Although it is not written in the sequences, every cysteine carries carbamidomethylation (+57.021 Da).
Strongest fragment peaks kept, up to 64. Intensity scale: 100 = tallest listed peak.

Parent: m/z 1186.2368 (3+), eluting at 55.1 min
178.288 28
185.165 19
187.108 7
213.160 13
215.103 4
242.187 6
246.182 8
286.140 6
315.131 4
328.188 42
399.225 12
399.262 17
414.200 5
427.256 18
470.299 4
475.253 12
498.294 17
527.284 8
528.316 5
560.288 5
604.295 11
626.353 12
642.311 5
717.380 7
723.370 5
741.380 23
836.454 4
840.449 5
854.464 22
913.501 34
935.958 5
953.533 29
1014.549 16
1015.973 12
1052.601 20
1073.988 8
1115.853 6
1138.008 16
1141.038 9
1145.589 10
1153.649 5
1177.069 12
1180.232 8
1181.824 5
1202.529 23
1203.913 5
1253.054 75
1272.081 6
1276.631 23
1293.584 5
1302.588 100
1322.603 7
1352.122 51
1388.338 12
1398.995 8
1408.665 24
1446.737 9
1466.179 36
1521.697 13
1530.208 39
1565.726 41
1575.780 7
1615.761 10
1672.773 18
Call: unassigned

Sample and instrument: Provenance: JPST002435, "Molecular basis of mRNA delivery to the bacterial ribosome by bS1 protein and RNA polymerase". The origin of the sample is Escherichia coli. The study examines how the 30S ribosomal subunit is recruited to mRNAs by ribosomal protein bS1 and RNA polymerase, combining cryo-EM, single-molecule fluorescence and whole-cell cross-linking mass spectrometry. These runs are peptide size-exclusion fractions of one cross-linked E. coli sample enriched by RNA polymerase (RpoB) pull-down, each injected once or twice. The sample: fraction: peptide SEC fraction 5. Enzyme used for proteolysis: trypsin. Spectra were acquired by HCD fragmentation; the instrument was Orbitrap Fusion Lumos.